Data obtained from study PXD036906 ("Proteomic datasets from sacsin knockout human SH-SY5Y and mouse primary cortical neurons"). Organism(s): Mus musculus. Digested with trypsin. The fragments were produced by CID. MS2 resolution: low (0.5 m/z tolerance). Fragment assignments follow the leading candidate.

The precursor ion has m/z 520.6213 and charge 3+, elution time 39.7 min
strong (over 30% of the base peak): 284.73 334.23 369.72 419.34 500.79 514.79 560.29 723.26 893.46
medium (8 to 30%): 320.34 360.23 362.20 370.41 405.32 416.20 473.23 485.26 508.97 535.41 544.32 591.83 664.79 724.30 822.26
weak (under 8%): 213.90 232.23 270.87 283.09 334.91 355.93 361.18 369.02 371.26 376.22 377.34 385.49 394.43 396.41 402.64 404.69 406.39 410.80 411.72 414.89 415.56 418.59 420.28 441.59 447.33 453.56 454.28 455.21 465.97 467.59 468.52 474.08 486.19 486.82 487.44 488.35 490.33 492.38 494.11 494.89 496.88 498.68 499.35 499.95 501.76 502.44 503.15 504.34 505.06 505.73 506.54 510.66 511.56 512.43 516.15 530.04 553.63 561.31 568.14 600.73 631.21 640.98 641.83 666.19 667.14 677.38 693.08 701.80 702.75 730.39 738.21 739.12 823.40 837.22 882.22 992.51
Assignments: y(2) (232.23), b(3)++ (284.73), b(4)++ (334.23), y(3) (360.23), y(6)++ (362.20), b(5)++ (369.72), b(6)++ (419.34), y(8)++ (447.33), b(2) (454.28), y(4) (473.23), y(4) isotope (474.08), b(7)++ (500.79), prec-H2O+++ (514.79), b(8)-H2O++ (535.41), b(8)++ (544.32), y(5) (560.29), y(5) isotope (561.31), b(9)-H2O++ (591.83), b(9)++ (600.73), b(10)++ (664.79), y(6) (723.26), y(6) isotope (724.30), y(8) (893.46)
Possible sequences:
- [+229.1629]-SHNVAVYSIQGR - 99%
PTMs: a TMT 6/10/11-plex tag on the N-terminus; Formula: C65[13C]4H111N20[15N]O20; Explained intensity: 72%; Source protein: Protein phosphatase 1L (Ppm1l, Q8BHN0); Protein positions: 90-101; Species: Mus musculus